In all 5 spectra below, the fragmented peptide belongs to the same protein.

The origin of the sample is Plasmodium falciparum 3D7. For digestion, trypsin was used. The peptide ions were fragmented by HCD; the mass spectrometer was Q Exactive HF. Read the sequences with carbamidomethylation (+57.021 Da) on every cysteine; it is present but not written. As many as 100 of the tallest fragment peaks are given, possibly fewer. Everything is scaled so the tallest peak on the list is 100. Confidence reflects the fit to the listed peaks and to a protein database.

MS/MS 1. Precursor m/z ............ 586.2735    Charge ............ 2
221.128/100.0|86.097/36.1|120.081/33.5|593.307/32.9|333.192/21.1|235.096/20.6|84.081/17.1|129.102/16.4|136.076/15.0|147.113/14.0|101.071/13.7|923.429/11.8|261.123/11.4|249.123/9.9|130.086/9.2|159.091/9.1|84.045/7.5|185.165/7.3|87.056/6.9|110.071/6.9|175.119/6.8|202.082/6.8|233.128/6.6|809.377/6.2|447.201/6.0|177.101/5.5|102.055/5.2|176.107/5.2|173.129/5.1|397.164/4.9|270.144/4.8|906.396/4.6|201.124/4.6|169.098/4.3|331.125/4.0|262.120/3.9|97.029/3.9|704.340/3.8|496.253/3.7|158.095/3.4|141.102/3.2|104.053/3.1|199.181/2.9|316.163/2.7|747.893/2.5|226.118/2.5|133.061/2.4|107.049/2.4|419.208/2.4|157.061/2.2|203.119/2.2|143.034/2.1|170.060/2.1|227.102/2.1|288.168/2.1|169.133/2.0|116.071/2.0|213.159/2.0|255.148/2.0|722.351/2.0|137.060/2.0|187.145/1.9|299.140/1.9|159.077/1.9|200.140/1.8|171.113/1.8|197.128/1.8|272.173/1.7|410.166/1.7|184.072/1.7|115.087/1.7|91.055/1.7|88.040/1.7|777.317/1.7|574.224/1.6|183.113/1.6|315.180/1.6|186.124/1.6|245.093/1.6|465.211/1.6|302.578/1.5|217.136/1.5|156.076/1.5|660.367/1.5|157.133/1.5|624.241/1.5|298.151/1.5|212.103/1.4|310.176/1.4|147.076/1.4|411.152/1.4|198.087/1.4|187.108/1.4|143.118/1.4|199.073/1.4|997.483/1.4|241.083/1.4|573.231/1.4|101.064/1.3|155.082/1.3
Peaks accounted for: y1 +K at 147.113, y2 +W at 333.192, y3 +Y at 496.253, y4 +P at 593.307, y5 +E at 722.351, y6 +S at 809.377, y7 +N at 923.429, b2 +TF at 249.123, y1-H2O at 129.102, y1-NH3 at 130.086, y2-H2O at 315.180, y2-NH3 at 316.163, y5-H2O at 704.340, y7-NH3 at 906.396, a2 at 221.128, int NS-H2O at 184.072, int NS at 202.082, int EP at 227.102, int PY-CO at 233.128, int PY at 261.123, int FN at 262.120, int NSE at 331.125, int PYW at 447.201, immonium E-H2O at 84.045, immonium K-NH3 at 84.081, immonium N at 87.056, immonium E at 102.055, immonium F at 120.081, immonium Y at 136.076, immonium W at 159.091
Candidate: TFNSEPYWK 99%

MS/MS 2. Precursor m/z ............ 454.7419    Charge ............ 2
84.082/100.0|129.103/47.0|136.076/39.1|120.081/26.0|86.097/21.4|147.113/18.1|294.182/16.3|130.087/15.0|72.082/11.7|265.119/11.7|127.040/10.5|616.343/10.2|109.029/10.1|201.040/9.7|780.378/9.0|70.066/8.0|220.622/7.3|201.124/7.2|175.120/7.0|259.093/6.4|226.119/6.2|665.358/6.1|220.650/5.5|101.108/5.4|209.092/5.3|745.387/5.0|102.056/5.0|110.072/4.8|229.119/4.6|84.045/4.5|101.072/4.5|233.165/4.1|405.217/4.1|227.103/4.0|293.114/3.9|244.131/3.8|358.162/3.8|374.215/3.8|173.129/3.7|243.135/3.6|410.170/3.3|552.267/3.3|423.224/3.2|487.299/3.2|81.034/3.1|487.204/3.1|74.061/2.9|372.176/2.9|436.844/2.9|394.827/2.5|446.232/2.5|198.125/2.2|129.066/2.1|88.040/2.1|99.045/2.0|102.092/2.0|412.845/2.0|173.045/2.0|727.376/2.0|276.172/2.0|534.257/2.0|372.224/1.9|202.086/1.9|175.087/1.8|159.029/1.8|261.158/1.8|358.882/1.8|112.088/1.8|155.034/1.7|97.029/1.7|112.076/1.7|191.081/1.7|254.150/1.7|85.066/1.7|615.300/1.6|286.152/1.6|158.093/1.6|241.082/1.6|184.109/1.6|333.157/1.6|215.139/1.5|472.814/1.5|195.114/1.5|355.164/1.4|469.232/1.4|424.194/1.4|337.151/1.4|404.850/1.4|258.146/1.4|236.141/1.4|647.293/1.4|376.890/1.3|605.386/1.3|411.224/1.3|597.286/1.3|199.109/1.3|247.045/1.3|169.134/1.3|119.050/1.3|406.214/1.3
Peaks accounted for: y1 +K at 147.113, y2 +F at 294.182, y3 +E at 423.224, y4 +E at 552.267, y5 +I at 665.358, y6 +D at 780.378, b2 +KD at 244.131, b5 +IEE at 615.300, y1-H2O at 129.103, y1-NH3 at 130.087, y2-H2O at 276.172, y3-H2O at 405.217, y4-H2O at 534.257, b2-H2O at 226.119, b2-NH3 at 227.103, b4-NH3 at 469.232, b5-H2O at 597.286, a1 at 101.108, p-NH3++ at 446.232, int DIE at 358.162, int IEE at 372.176, int DIEE at 487.204, immonium E-H2O at 84.045, immonium K-NH3 at 84.082, immonium L/I at 86.097, immonium D at 88.040, immonium E at 102.056, immonium F at 120.081
Candidate: KDIEEFK 99%

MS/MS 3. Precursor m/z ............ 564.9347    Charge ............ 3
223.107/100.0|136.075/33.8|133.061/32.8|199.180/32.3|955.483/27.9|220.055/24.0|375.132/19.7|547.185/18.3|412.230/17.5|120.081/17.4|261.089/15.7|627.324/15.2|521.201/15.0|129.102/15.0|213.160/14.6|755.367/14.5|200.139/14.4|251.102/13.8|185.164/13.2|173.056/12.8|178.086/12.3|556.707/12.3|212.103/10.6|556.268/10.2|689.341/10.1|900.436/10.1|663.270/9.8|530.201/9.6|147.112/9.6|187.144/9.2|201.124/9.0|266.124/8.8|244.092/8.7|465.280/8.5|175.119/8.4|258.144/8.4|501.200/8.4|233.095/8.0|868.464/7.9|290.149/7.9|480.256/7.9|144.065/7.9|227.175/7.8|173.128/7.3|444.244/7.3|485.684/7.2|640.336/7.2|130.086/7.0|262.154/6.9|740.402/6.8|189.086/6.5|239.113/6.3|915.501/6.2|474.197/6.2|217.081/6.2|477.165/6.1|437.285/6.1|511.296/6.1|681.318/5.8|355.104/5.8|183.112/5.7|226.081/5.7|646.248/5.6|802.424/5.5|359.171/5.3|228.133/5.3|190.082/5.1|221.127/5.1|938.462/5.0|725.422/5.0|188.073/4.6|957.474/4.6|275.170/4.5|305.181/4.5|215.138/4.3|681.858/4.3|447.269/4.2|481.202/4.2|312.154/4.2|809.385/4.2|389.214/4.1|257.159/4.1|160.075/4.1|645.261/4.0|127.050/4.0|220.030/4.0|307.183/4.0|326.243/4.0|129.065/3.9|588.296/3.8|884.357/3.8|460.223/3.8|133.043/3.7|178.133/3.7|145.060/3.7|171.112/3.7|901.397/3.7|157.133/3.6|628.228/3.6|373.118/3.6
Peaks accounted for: y1 +K at 147.112, y2 +Q at 275.170, y3 +H at 412.230, y4 +V at 511.296, y5 +E at 640.336, y6 +D at 755.367, y8 +SI at 955.483, b2 +SY at 251.102, y1-H2O at 129.102, y1-NH3 at 130.086, y2-H2O at 257.159, y2-NH3 at 258.144, y8-NH3 at 938.462, b2-H2O at 233.095, a2 at 223.107, int MEN at 375.132, int DEVH at 481.202, immonium Y at 136.075
Candidate: SYMENISIDEVHQK 99%

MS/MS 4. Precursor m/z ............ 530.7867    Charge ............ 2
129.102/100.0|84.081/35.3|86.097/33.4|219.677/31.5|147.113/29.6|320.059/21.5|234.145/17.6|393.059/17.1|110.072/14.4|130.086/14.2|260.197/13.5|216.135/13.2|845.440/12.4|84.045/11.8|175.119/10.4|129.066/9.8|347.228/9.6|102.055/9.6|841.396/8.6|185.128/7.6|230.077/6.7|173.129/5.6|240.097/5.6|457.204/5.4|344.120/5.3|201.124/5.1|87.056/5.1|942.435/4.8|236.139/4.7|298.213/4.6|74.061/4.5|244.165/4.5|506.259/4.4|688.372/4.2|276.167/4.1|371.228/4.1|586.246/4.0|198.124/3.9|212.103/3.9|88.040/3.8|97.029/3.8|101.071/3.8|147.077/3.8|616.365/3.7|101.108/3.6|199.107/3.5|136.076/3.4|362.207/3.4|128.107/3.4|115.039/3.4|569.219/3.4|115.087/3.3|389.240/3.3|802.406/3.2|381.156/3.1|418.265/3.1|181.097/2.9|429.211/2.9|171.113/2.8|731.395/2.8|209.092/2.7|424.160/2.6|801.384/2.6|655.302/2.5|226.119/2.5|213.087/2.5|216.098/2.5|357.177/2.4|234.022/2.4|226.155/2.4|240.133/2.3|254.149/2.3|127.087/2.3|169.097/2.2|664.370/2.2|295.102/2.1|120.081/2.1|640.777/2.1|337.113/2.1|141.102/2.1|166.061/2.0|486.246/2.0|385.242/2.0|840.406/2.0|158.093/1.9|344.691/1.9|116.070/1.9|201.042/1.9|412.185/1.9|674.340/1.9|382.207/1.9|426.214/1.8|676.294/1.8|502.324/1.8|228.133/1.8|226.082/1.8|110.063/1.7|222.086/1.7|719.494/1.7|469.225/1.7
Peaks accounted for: y1 +K at 147.113, y2 +I at 260.197, y3 +E at 389.240, y4 +I at 502.324, y5 +N at 616.365, y6 +D at 731.395, y7 +N at 845.440, b2 +SK at 216.135, y1-H2O at 129.102, y1-NH3 at 130.086, y3-H2O at 371.228, b2-H2O at 198.124, b2-NH3 at 199.107, b6-NH3 at 655.302, int NDN at 344.120, int NIE at 357.177, int NDNI at 457.204, immonium E-H2O at 84.045, immonium K-NH3 at 84.081, immonium L/I at 86.097, immonium N at 87.056, immonium D at 88.040, immonium K at 101.108, immonium E at 102.055
Candidate: SKNDNIEIK 99%

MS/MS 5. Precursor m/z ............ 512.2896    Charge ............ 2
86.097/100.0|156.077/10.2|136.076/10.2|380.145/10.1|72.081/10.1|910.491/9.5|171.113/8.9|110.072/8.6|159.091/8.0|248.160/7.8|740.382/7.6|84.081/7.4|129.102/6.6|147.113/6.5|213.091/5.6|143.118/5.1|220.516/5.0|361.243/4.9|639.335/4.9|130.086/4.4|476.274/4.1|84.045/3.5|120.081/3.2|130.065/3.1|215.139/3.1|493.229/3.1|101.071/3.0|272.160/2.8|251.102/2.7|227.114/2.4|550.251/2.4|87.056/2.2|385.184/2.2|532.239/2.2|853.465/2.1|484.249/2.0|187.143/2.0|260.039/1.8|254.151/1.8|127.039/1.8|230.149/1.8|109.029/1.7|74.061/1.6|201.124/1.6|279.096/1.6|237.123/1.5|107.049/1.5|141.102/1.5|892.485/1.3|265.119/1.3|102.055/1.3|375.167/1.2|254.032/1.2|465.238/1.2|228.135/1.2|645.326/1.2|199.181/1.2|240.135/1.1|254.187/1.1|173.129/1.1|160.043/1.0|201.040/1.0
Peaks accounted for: y1 +K at 147.113, y2 +T at 248.160, y3 +I at 361.243, y4 +D at 476.274, y5 +Y at 639.335, y6 +T at 740.382, y7 +L at 853.465, y8 +G at 910.491, b2 +IG at 171.113, y1-H2O at 129.102, y1-NH3 at 130.086, y2-H2O at 230.149, y8-H2O at 892.485, b6-H2O at 645.326, a2 at 143.118, int LT-CO at 187.143, int LT at 215.139, int TY-CO at 237.123, int YD-CO at 251.102, int GLT-H2O at 254.151, int TY at 265.119, int GLT at 272.160, int YD at 279.096, int TYD at 380.145, int LTYD at 493.229, immonium T at 74.061, immonium K-NH3 at 84.081, immonium L/I at 86.097, immonium Y at 136.076
Candidate: IGLTYDITK 99%

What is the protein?
Uncharacterized protein (PF3D7_0704300, A0A143ZVW7).